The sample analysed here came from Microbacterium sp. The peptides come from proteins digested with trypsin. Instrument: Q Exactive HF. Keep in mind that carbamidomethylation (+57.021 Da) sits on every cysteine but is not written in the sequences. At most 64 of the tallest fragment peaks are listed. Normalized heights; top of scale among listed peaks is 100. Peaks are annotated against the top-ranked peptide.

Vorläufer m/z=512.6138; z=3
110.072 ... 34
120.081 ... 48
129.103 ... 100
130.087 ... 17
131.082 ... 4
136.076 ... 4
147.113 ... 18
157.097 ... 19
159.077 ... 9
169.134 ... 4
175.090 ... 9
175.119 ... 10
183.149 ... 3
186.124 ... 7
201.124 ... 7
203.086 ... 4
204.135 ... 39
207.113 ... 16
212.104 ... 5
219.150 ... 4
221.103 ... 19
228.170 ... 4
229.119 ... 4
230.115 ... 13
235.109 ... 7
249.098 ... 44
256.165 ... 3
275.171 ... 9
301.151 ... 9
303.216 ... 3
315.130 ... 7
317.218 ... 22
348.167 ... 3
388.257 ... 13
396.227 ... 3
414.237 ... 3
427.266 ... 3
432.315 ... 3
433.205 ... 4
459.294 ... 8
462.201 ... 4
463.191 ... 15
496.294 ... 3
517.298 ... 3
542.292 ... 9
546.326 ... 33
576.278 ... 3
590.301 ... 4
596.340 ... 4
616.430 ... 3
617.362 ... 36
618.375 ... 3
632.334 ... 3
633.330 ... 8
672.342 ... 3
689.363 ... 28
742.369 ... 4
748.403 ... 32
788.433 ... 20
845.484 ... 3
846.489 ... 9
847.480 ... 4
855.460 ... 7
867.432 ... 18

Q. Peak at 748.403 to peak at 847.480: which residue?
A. The gap equals 99.077 and corresponds to valine (V), which has a residue mass of 99.068.

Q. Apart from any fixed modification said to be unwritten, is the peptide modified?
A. No, nothing to report.

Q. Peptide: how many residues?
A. 15 amino acid residues.

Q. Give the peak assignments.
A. imm F at 120.081, y(1)-H2O at 129.103, y(1)-NH3 at 130.087, int. AS-CO at 131.082, y(1) at 147.113, int. AS at 159.077, int. MA-CO at 175.090, y(2)-H2O at 186.124, int. MA at 203.086, y(2) at 204.135, int. ASA-H2O at 212.104, b(2) at 228.170, int. ASA at 230.115, int. AAL at 256.165, int. ASAA at 301.151, int. QAD at 315.130, y(3) at 317.218, y(4) at 388.257, b(4) at 427.266, y(5) at 459.294, int. QADF at 462.201, b(5) at 542.292, y(6) at 546.326, y(7) at 617.362, b(6)-NH3 at 672.342, b(6) at 689.363, y(8) at 748.403, b(7) at 788.433, y(9) at 847.480

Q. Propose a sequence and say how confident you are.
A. {"VKQADFVMASAALGK": "99%"}

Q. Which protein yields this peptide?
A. ABC transporter permease (MLI01_17750, A0A4Y4B8Z2, Microbacterium maritypicum), residues 198 to 212.

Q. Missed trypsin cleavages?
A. After K2; 1 in total.

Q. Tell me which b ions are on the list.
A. b2, b4, b5, b6 and b7.

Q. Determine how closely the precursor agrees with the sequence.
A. That is an error of +1.2 ppm, since the calculated m/z is 512.6132.